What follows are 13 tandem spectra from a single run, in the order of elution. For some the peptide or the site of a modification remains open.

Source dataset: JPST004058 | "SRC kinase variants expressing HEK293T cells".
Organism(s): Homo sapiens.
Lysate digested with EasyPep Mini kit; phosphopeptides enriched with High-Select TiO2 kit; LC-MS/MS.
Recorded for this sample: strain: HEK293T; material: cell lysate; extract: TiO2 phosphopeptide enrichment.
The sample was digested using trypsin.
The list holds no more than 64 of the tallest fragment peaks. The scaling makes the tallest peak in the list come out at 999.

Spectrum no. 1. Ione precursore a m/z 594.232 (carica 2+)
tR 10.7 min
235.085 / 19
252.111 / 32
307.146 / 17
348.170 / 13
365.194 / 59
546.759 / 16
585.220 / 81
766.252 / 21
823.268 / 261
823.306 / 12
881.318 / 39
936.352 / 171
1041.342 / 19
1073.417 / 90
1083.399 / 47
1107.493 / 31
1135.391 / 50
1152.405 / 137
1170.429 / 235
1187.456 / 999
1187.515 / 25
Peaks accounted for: 235.085 (b2-NH3), 252.111 (b2), 307.146 (y2), 348.170 (b3-NH3), 365.194 (b3), 585.220 (precursor-H2O^2), 766.252 (y5), 823.268 (y6), 881.318 (b7), 936.352 (y7), 1041.342 (b8), 1073.417 (y8), 1187.456 (precursor)
Plausible peptides: {"NHLGSY[+79.9663]EC[+57.0215]K": "99%"}
Intensity explained: 77%

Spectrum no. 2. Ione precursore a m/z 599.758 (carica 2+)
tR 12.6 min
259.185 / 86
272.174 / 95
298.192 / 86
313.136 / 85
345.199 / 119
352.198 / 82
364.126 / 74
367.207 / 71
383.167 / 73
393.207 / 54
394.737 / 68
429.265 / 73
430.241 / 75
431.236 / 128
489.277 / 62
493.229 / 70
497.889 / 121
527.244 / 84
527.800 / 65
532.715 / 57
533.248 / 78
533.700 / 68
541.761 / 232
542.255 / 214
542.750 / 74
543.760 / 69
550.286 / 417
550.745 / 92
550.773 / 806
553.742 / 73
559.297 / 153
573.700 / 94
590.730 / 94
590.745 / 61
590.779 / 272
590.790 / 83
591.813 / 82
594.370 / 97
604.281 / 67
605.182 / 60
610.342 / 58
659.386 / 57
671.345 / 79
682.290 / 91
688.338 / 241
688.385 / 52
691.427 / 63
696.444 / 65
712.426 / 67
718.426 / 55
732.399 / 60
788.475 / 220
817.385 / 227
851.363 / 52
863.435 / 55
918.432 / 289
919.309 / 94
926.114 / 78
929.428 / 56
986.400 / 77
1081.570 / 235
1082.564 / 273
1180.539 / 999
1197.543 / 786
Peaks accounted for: 364.126 (b3-H2O), 431.236 (y3), 550.773 (precursor-H3PO4^2), 559.297 (y4), 688.338 (y5), 817.385 (y6), 918.432 (y7)
Plausible peptides: {"S[+79.9663]LTEEQQQR": "99%"}
Intensity explained: 21%

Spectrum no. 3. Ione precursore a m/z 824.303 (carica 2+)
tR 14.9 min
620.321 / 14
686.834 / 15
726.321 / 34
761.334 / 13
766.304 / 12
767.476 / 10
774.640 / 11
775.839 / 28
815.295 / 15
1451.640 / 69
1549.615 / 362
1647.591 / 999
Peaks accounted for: 620.321 (y6), 815.295 (precursor-H2O^2), 1647.591 (precursor)
Plausible peptides: {"RY[+79.9663]SGS[+79.9663]DSDSISEGK": "10%", "RY[+79.9663]SGSDS[+79.9663]DSISEGK": "10%", "RY[+79.9663]S[+79.9663]GSDSDSISEGK": "10%", "RYSGS[+79.9663]DS[+79.9663]DSISEGK": "5%", "another sequence or form": "65%"}

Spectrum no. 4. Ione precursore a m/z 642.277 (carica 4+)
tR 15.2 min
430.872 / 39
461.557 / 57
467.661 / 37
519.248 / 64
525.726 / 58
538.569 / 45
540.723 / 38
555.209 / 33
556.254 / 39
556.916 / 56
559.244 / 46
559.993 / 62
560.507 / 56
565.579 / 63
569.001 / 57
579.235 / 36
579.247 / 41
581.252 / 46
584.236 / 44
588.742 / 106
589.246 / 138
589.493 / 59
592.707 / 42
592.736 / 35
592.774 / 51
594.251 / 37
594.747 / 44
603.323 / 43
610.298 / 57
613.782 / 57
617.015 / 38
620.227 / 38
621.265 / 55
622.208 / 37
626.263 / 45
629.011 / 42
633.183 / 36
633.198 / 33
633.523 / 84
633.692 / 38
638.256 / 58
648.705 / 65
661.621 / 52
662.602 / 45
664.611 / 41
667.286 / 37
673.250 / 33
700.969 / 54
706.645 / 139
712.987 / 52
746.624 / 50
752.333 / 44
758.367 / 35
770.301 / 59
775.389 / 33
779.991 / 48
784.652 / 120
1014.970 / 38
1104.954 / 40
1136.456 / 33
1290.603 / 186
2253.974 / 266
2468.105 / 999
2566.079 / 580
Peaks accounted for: 525.726 (b9^2), 581.252 (b10-NH3^2), 588.742 (y20^4), 617.015 (y21^4), 626.263 (y11^2), 758.367 (y7-NH3), 775.389 (y7), 784.652 (y20^3), 1104.954 (b20-H3PO4^2), 1290.603 (y12-H3PO4), 2253.974 (y20-H3PO4), 2566.079 (precursor)
Plausible peptides: {"TLHTEDTDHQHTAS[+79.9663]HGEEEALK": "60%", "TLHTEDTDHQHT[+79.9663]ASHGEEEALK": "30%"}

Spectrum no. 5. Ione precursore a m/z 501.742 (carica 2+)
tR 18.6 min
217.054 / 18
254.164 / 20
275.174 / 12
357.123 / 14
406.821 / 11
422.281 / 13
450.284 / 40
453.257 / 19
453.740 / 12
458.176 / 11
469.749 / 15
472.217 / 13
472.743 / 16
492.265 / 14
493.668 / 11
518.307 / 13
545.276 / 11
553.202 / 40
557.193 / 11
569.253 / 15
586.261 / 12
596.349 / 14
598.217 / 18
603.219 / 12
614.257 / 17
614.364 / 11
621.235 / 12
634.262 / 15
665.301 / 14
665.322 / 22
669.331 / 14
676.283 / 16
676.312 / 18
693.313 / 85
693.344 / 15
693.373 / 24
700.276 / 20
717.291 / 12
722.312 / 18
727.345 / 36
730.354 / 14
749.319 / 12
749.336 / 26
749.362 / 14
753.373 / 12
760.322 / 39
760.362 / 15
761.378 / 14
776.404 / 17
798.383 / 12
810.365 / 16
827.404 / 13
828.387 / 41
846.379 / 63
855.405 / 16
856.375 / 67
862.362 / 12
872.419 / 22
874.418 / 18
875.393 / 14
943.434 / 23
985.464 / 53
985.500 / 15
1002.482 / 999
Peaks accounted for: 254.164 (b2), 450.284 (b4), 553.202 (y3), 634.262 (y4-H2O), 676.283 (b5-NH3), 693.313 (b5), 749.319 (y5), 846.379 (y6), 856.375 (b6), 1002.482 (precursor)
Plausible peptides: {"RPPVY[+79.9663]YK": "98%"}
Intensity explained: 59%

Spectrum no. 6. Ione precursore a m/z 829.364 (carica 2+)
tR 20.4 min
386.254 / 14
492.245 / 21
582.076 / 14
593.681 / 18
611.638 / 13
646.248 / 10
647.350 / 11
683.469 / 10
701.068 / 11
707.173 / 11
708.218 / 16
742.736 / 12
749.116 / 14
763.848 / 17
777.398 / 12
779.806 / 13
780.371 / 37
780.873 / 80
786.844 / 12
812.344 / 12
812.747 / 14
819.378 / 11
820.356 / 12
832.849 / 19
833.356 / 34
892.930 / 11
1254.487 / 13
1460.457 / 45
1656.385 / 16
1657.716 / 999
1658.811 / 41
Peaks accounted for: 647.350 (y6), 780.371 (precursor-H3PO4^2), 820.356 (precursor-H2O^2), 1657.716 (precursor)
Plausible peptides: {"S[+79.9663]SGGREDLESSGLQR": "35%", "SS[+79.9663]GGREDLESSGLQR": "20%", "another sequence or form": "45%"}

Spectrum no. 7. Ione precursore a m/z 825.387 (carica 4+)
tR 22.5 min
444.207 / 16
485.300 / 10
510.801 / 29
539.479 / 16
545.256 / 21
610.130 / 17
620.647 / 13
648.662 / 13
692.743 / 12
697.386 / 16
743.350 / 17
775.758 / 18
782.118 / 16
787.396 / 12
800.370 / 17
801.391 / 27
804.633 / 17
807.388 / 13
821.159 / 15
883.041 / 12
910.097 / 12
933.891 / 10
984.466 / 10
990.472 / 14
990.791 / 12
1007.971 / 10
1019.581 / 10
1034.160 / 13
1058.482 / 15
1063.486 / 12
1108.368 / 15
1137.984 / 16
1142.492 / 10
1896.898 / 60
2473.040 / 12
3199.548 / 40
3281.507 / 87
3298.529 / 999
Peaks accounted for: 444.207 (b4), 485.300 (y4), 697.386 (y6), 787.396 (b7), 990.472 (y25^3), 1019.581 (y9), 1896.898 (y16), 3298.529 (precursor)
Plausible peptides: {"SLENETLNKEEDC[+57.0215]HS[+79.9663]PTSKPPKPDQPLK": "55%", "SLENETLNKEEDC[+57.0215]HSPTS[+79.9663]KPPKPDQPLK": "20%", "SLENETLNKEEDC[+57.0215]HSPT[+79.9663]SKPPKPDQPLK": "5%", "SLENET[+79.9663]LNKEEDC[+57.0215]HSPTSKPPKPDQPLK": "5%"}

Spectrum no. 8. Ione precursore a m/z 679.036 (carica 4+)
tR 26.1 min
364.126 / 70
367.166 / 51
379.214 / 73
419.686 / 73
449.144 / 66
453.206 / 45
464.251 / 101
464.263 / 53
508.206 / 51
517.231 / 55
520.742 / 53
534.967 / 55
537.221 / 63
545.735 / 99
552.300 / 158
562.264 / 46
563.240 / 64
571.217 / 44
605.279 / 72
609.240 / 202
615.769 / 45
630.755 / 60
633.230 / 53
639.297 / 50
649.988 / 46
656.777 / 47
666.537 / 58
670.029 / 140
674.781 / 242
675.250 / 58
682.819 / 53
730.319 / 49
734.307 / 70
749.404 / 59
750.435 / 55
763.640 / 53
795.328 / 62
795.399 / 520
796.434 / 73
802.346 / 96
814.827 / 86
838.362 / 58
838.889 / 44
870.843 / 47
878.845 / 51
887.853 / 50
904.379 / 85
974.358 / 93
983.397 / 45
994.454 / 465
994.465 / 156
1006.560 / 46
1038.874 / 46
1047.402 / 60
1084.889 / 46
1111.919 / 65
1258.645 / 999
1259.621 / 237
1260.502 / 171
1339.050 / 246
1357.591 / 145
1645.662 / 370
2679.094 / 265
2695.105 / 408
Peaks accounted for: 367.166 (b6-H2O^2), 379.214 (y3), 419.686 (b7^2), 563.240 (b10^2), 605.279 (b5-NH3), 674.781 (precursor-NH3^4), 734.307 (b6-NH3), 749.404 (y7), 814.827 (y15-NH3^2), 838.362 (b7), 878.845 (y16-H2O^2), 887.853 (y16^2), 974.358 (b17-NH3^2), 1645.662 (y15)
Plausible peptides: {"QVQHEESTEGEADHSGY[+79.9663]AGELGFR": "90%"}
Intensity explained: 18%

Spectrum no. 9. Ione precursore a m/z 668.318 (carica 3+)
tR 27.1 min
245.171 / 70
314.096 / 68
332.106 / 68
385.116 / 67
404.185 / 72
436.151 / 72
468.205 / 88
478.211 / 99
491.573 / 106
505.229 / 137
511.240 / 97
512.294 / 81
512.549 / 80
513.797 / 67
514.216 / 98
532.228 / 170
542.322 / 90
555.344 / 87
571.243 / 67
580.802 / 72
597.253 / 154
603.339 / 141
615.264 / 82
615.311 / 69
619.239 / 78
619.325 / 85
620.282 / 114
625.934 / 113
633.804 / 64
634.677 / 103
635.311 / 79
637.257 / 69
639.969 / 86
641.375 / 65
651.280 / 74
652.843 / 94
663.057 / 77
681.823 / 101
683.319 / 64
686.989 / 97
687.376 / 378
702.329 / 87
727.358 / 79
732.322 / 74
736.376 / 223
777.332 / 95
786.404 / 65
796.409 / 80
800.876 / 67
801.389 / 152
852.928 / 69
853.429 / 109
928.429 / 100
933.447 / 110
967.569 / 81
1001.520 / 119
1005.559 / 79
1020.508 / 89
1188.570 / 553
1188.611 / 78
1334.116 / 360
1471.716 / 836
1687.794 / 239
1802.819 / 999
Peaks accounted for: 514.216 (b5-H2O), 532.228 (b5), 619.239 (y5-H2O), 635.311 (b13^2), 637.257 (y5), 687.376 (y14-H3PO4^2), 727.358 (y14-H2O^2), 736.376 (y14^2), 800.876 (y15^2), 852.928 (y17-H3PO4^2), 853.429 (y17-H3PO4^2 M+1), 933.447 (y8), 1188.570 (y11), 1471.716 (y14), 1687.794 (y16), 1802.819 (y17)
Plausible peptides: {"SLDSEPSVPSAAKPPS[+79.9663]PEK": "90%"}
Intensity explained: 48%

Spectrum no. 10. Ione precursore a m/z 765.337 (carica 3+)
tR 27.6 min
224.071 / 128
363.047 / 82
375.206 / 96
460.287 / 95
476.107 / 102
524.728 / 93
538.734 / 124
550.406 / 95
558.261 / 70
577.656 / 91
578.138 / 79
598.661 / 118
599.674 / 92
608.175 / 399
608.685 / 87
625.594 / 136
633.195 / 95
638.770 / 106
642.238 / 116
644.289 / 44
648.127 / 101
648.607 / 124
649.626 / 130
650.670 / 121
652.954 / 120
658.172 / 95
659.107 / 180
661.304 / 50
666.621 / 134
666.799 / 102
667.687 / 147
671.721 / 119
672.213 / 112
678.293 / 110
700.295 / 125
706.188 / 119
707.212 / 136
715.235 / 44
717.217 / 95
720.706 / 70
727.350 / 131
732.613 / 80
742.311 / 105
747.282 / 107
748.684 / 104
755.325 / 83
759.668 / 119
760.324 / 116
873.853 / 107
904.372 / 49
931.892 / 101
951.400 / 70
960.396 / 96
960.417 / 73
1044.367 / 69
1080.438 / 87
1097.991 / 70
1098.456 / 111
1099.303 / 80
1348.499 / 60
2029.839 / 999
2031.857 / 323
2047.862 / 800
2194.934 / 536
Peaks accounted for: 375.206 (b3), 638.770 (y9^2), 759.668 (precursor-NH3^3), 760.324 (b7-NH3), 931.892 (y14^2), 951.400 (y15-H2O^2), 960.396 (y15^2), 2029.839 (y16-H2O), 2047.862 (y16), 2194.934 (y17)
Plausible peptides: {"VFQGTDEQLNDLY[+79.9663]HNHQR": "90%"}
Intensity explained: 34%

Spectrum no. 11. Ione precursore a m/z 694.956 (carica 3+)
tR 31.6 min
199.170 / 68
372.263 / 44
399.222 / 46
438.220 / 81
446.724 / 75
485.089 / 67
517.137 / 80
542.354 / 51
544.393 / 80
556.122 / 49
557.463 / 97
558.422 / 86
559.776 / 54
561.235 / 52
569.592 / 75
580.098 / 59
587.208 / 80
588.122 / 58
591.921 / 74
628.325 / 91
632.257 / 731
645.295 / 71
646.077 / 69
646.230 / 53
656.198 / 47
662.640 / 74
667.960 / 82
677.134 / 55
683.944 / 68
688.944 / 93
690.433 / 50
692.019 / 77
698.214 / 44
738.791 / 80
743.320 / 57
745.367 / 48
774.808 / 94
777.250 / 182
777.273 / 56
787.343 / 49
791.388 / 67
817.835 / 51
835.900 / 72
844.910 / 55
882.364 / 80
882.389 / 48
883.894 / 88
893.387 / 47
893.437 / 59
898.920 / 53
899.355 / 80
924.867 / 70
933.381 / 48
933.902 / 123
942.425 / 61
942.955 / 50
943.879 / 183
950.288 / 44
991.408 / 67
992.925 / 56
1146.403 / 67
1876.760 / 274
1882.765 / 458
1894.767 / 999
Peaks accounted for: 446.724 (y7^2), 517.137 (internal SAY[+79.9663]D), 559.776 (y9^2), 628.325 (y5), 688.944 (precursor-H2O^3), 738.791 (y11^2), 777.250 (internal PYSAY[+79.9663]D), 791.388 (y6), 817.835 (y13^2), 899.355 (y14^2), 1876.760 (y15-H2O), 1894.767 (y15)
Plausible peptides: {"STPYSAY[+79.9663]DPETYTGHWK": "95%"}
Intensity explained: 32%

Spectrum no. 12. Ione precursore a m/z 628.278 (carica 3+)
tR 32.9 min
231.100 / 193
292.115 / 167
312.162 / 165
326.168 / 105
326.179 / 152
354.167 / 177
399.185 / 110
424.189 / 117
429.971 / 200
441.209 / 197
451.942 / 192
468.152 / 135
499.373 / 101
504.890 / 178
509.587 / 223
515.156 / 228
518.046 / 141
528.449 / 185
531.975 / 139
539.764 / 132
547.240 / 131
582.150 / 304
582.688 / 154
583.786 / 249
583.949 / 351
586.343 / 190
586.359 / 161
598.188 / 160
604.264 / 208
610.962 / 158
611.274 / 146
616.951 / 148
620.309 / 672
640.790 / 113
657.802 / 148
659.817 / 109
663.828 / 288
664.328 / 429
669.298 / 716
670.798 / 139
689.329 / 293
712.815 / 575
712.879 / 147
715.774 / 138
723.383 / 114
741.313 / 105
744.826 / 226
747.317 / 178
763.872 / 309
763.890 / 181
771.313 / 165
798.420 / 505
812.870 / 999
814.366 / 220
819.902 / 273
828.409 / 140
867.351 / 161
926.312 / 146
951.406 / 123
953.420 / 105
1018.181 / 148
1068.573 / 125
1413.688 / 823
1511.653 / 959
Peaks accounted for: 231.100 (a2), 354.167 (b3-H2O), 539.764 (y8^2), 586.343 (y4), 620.309 (y11-H3PO4^2), 640.790 (y10^2), 663.828 (y12-H3PO4^2), 664.328 (y12-H3PO4^2 M+1), 669.298 (y11^2), 712.815 (y12^2), 747.317 (y13-H2O^2), 763.890 (y14-H3PO4^2), 798.420 (y6), 812.870 (y14^2), 828.409 (y15-H3PO4^2), 1413.688 (y13-H3PO4), 1511.653 (y13)
Plausible peptides: {"EELSSGDSLS[+79.9663]PDPWKR": "90%", "EELSSGDS[+79.9663]LSPDPWKR": "10%"}
Intensity explained: 47%

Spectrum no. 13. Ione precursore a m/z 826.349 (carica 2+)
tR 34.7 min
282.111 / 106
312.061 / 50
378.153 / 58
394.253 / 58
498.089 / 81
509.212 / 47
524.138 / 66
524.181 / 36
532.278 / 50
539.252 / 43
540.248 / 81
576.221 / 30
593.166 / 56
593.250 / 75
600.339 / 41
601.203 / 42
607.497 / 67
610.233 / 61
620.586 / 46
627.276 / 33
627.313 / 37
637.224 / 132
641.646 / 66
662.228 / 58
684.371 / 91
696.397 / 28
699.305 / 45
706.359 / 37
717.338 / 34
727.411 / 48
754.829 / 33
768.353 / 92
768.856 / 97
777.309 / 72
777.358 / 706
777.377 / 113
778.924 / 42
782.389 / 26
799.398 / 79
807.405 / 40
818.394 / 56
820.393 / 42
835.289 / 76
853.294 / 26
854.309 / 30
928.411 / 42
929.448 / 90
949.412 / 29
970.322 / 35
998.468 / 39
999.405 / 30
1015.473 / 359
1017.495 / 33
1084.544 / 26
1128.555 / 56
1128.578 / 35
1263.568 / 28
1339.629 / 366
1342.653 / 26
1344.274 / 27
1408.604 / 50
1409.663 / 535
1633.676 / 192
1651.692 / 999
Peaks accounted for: 312.061 (b3), 524.138 (b5), 637.224 (b6), 684.371 (y5), 777.358 (precursor-H3PO4^2), 799.398 (y6), 835.289 (b8-H2O), 853.294 (b8), 1015.473 (y8), 1128.555 (y9), 1409.663 (y12-H3PO4), 1651.692 (precursor)
Plausible peptides: {"SGS[+79.9663]PDLSEDQYFVK": "70%", "S[+79.9663]GSPDLSEDQYFVK": "20%"}